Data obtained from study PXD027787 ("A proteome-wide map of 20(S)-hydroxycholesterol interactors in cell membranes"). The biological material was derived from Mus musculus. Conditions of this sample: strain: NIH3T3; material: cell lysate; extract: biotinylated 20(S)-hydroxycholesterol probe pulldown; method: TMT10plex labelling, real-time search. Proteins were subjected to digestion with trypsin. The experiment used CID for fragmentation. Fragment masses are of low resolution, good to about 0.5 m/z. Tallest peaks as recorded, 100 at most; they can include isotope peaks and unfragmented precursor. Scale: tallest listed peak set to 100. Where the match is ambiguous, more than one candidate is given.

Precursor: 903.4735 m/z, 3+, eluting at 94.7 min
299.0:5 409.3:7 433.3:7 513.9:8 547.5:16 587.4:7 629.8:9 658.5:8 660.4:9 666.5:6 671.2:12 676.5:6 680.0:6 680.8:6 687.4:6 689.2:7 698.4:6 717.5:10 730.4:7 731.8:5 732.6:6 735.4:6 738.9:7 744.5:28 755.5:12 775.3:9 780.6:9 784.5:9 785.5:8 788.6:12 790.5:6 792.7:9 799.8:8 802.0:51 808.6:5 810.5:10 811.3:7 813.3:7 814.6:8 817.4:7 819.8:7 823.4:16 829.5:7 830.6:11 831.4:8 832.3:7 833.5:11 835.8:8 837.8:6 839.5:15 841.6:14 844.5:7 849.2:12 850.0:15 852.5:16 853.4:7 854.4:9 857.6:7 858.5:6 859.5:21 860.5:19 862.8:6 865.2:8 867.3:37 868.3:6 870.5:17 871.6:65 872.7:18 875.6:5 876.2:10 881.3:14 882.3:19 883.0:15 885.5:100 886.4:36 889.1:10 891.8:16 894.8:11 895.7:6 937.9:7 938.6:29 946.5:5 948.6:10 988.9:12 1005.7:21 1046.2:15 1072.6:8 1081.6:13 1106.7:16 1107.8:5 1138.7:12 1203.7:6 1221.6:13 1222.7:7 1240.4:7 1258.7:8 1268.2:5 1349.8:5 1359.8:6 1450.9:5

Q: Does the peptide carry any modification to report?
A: Yes, this peptide carries a TMT 6/10/11-plex tag on the N-terminus, a TMT 6/10/11-plex tag on K1 and a TMT 6/10/11-plex tag on K19.

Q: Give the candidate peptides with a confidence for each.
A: [+229.1629]-K[+229.1629]TEPSAWTQDTGDTNANGK[+229.1629]
Probability correct: 0.99
Not ruled out: none in contention

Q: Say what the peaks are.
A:
547.5: y3
732.6: y5
744.5: b9++
802.0: b10++
833.5: y6
852.5: b11++
854.4: y14++
881.3: b12++
938.6: b13++
946.5: y16++
948.6: y7
1005.7: y8
1046.2: b15++
1081.6: b16++
1106.7: y9
1107.8: y9 isotope
1138.7: b17++
1221.6: y10
1222.7: y10 isotope
1258.7: b7
1349.8: y11
1359.8: b8
1450.9: y12

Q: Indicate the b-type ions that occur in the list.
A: b7, b8, b9, b10, b11, b12, b13, b15, b16 and b17.

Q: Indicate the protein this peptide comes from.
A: Protein LYRIC (Mtdh, Q80WJ7), residues 313 to 331.

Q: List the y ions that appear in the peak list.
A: y3, y5, y6, y7, y8, y9, y10, y11, y12, y14 and y16.